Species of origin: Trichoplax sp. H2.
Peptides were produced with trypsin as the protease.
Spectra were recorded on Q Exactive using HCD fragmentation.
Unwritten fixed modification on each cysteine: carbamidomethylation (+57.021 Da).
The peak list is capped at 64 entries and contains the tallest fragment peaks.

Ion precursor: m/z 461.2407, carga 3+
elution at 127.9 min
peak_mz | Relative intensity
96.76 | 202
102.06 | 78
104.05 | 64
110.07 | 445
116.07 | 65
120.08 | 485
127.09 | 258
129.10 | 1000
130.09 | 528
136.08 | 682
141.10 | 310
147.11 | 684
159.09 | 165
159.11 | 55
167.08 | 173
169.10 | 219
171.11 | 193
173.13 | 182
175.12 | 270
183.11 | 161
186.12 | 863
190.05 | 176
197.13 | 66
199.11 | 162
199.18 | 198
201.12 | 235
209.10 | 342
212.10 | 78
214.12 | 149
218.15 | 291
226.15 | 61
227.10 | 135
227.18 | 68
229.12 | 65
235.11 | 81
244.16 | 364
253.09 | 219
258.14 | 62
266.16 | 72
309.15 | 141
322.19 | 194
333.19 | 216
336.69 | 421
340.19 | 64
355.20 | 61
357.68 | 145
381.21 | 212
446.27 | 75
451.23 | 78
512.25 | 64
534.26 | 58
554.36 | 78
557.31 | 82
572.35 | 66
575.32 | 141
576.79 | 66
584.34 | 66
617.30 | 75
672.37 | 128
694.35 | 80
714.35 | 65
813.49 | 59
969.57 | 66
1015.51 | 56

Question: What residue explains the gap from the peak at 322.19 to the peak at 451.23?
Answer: Gap: 129.04 | Match: glutamate (E) | Residue mass: 129.04

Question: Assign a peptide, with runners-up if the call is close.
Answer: AHIETTGPEIWK, firm, 99%

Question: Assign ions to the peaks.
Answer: y1-H2O (129.10), y1 (147.11), y1-NH3 (130.09), Imm-H (110.07), y5++ (336.69), b2 (209.10), y2 (333.19), b3 (322.19), Imm-W (159.09), y4 (575.32), y5 (672.37), y4-H2O (557.31), b4 (451.23), Imm-E (102.06), y3 (446.27), internal-PEI (340.19), b5-H2O (534.26)

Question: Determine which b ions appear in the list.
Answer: b2, b3 and b4.

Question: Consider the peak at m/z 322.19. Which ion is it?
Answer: The identity of the m/z 322.19 peak is b3: the first 3 residues (AHI), charge 1+.